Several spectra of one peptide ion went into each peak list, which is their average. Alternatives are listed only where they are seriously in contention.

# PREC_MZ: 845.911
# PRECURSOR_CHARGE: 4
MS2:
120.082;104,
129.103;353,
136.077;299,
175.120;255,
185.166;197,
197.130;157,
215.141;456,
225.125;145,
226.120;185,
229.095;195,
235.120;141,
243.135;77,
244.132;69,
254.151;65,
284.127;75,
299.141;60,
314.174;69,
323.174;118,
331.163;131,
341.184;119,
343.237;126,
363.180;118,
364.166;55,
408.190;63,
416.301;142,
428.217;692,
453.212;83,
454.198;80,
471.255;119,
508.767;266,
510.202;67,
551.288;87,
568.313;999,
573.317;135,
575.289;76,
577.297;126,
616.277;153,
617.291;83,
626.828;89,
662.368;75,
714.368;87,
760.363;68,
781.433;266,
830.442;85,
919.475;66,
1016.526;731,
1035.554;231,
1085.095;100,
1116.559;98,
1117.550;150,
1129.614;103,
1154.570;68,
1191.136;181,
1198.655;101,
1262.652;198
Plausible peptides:
1) ELGGN(deam)YYSDPDVPPRAHPADVLPQEMDKLR - probable
Modified residues: deamidation on N5
Molecular formula: C148H226N40O49S
Share of listed intensity explained: 36%
Order not fixed by the main ion series: E1-L2, G3-D9, P10-D11, P13-V21, Q24-E25, M26-D27, K28-L29
Peak annotations: 136.08 -> imm Y; 175.12 -> y1+; 215.14 -> a2+; 225.13 -> b2-H2O+; 243.14 -> b2+; 284.13 -> int. PAD; 323.17 -> y5-NH3++; 416.30 -> y3+; 454.20 -> b5-H2O+; 508.77 -> y8++; 662.37 -> y5+; 919.48 -> y7+; 1016.53 -> y8+; 1035.55 -> y18++; 1085.10 -> y19++; 1129.61 -> y9+; 1191.14 -> y21++

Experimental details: Sample source (organism): Escherichia coli. Fragmentation type: HCD.